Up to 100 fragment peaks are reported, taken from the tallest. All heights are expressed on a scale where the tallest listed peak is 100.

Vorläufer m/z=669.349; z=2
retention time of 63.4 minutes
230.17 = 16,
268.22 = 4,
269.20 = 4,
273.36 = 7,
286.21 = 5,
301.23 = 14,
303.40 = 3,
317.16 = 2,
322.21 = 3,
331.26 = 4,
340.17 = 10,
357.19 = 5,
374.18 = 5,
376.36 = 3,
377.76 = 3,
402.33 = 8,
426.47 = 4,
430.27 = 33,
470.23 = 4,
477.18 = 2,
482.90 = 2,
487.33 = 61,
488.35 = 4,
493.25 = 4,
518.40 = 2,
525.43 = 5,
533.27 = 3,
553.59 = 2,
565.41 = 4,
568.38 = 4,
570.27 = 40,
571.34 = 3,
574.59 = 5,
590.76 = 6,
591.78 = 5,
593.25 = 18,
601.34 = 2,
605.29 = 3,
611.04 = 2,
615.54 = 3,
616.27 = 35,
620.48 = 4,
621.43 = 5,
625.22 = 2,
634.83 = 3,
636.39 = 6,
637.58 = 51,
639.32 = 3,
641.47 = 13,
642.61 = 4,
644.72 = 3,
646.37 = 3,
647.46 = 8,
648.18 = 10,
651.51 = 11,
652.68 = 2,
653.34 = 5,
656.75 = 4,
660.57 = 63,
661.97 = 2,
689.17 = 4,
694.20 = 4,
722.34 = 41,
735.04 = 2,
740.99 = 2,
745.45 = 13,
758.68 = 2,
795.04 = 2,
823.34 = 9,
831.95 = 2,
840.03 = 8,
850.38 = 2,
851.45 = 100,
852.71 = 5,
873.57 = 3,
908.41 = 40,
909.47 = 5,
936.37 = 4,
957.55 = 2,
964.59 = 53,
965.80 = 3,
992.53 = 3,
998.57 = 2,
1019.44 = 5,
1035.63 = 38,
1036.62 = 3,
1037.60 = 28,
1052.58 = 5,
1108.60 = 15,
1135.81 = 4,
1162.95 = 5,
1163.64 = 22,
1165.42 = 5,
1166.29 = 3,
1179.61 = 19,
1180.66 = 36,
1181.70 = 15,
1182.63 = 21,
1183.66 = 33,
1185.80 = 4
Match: (+229.16)-SFEEELQAR
Estimated probability: 0.80
Next best: (+229.16)-SFEEELAQR (0.15)
The order of two neighbouring residues is in doubt.
Observed mass: 1336.683 Da
Interpreted peaks (best match):
- 317.16: b(1)
- 357.19: y(3)-17
- 374.18: y(3)
- 487.33: y(4)
- 488.35: y(4) isotope
- 565.41: a(3)
- 593.25: b(3)
- 616.27: y(5)
- 660.57: p-18^2
- 722.34: b(4)
- 745.45: y(6)
- 823.34: a(5)
- 851.45: b(5)
- 964.59: b(6)
- 1163.64: b(8)

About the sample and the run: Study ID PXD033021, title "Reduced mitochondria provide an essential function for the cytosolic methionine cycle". The sample was sourced from Paratrimastix pyriformis. Proteins were subjected to digestion with trypsin. Fragmentation: CID; instrument: Orbitrap Fusion. Fragment tolerance: 0.5 m/z.